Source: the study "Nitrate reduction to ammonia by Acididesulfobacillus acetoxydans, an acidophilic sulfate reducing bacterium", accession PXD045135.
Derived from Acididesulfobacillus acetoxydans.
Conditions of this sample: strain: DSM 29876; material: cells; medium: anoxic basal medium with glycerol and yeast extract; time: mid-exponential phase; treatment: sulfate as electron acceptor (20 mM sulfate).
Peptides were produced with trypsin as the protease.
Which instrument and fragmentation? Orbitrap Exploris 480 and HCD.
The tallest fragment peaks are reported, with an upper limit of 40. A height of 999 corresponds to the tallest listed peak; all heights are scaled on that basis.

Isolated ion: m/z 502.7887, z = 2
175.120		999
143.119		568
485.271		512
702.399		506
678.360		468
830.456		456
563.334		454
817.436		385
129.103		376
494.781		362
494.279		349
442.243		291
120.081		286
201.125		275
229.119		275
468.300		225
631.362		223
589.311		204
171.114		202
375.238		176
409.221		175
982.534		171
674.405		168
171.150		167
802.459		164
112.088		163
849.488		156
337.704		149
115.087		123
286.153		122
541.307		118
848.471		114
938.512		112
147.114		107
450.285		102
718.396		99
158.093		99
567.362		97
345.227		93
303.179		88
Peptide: GLRDFLQR
Reliability: near certain
Monoisotopic mass: 1003.5563 Da | Precursor error: +6.5 ppm | Matched intensity: 64% | Backbone bonds with an ion: 6 of 7 | Source protein: Hydantoinase/oxoprolinase (DEACI_2604, A0A8S0VXI1) | Organism: Acididesulfobacillus acetoxydans
Peak identities: 175.120 -> y(1), 303.179 -> y(2), 563.334 -> y(4), 678.360 -> y(5), 171.114 -> b(2), 442.243 -> b(4), 589.311 -> b(5), 702.399 -> b(6), 830.456 -> b(7), 158.093 -> y(1)-17, 286.153 -> y(2)-17, 817.436 -> y(6)-17, 409.221 -> y(6)-17^2, 143.119 -> a(2), 674.405 -> a(6), 802.459 -> a(7), 494.279 -> p-17^2, 112.088 -> R-17 immonium, 120.081 -> F immonium, 494.781 -> p-17^2 isotope
Apparently also in the isolation window: RFVLDSLR (2+, m/z 503.30): 375.238 -> y(3), 631.362 -> b(5), 718.396 -> b(6), 849.488 -> y(7)